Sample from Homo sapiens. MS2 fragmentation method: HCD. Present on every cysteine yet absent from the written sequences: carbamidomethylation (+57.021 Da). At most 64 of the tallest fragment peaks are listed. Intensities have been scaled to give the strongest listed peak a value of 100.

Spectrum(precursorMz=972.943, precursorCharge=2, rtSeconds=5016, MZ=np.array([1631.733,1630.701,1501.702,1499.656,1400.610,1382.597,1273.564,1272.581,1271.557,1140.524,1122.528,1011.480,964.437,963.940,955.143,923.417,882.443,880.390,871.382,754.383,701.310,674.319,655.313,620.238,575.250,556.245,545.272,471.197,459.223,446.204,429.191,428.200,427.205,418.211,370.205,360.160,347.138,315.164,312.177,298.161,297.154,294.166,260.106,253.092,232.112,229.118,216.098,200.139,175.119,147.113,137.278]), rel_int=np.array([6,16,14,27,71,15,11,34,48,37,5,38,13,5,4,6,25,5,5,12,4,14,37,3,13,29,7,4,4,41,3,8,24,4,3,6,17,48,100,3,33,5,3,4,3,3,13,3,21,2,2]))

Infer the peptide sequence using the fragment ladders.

Since the precursor at m/z 972.943 has charge 2+, its neutral mass is 1943.871 Da.

y series, C-terminal residue first, counted from water plus a proton (19.018):
y1 175.119: +156.101 = R
y2 312.177: +137.058 = H
y3 427.205: +115.028 = D
y4 556.245: +129.040 = E
y5 655.313: +99.068 = V
y6 754.383: +99.070 = V
y7 882.443: +128.060 = Q
y8 1011.480: +129.037 = E
y9 1140.524: +129.044 = E
y10 1271.557: +131.033 = M
y11 1400.610: +129.053 = E
y13 1630.701: +230.091 = a mass that would fit E + T, or M + V
What is left from the last y ion to MH+: 314.18 = a mass that would fit K + W

We read the b series from the N-terminus, starting from a proton (1.007):
b 315.164: +314.157 = a mass that would fit K + W, or Q + W
b 446.204: +131.040 = M
b 545.272: +99.068 = V
b 674.319: +129.047 = E

Combined: (314.157 Da)MVEMEEQVVEDHR. These steps give only the mass of each gap.

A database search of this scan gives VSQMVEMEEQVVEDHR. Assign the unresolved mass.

314.157 = VSQ (calculated 314.159)
Calculated mass 1943.872 Da; observed 1943.871 Da.

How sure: high
Annotated peaks:
312.18	y2
1400.61	y11
1271.56	y10
315.16	b3
446.20	b4
1011.48	y8
1140.52	y9
655.31	y5
297.15	b3-H2O
556.25	y4
1499.66	y12
882.44	y7
427.21	y3
175.12	y1
347.14	internal SQM
1630.70	y13
1382.60	y11-H2O
674.32	b6
216.10	internal SQ
964.44	precursor-NH3^2+
754.38	y6
428.20	b4-H2O
545.27	b5
923.42	y15^2+
360.16	internal MVE
871.38	y14-NH3^2+
963.94	precursor-H2O^2+
1122.53	y9-H2O
294.17	y2-H2O
418.21	a4
253.09	internal DH
260.11	internal QM
229.12	internal VE
232.11	internal QM-CO